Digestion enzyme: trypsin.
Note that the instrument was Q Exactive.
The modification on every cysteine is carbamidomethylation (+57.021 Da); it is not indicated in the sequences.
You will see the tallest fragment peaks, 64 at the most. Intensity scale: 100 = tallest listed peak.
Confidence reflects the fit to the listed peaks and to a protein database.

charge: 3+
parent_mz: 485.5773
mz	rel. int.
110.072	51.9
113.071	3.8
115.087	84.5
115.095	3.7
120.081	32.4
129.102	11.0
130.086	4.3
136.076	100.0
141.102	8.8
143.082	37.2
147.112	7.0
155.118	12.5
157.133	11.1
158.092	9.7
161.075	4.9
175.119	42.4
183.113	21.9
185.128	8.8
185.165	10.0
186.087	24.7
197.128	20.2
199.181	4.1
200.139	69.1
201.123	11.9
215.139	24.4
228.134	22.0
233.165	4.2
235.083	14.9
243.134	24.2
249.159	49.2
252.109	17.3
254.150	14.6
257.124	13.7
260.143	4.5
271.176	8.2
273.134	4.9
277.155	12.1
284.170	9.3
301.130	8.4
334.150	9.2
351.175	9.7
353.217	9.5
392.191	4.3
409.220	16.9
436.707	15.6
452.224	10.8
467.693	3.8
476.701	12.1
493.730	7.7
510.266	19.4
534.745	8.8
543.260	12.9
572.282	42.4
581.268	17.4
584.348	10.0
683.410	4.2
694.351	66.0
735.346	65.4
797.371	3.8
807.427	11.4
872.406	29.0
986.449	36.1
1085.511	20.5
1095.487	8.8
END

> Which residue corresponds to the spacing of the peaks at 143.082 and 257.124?
It works out to 114.042, which fits asparagine (N) (residue mass 114.043).

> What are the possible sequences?
AANIVNHYYSFR - 0.99

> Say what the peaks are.
Imm-H = 110.072, a2 = 115.087, Imm-F = 120.081, Imm-Y = 136.076, b2 = 143.082, y1-NH3 = 158.092, y1 = 175.119, AN internal = 186.087, NI-CO internal = 200.139, NI internal = 228.134, NH internal = 252.109, b3 = 257.124, HY-CO internal = 273.134, HY internal = 301.130, VNH internal = 351.175, y3-NH3 = 392.191, y3 = 409.220, y6^2 = 436.707, y7^2 = 493.730, y8-NH3^2 = 534.745, y8^2 = 543.260, y4 = 572.282, y5 = 735.346, y6 = 872.406, y7 = 986.449, y8 = 1085.511

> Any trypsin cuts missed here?
None present.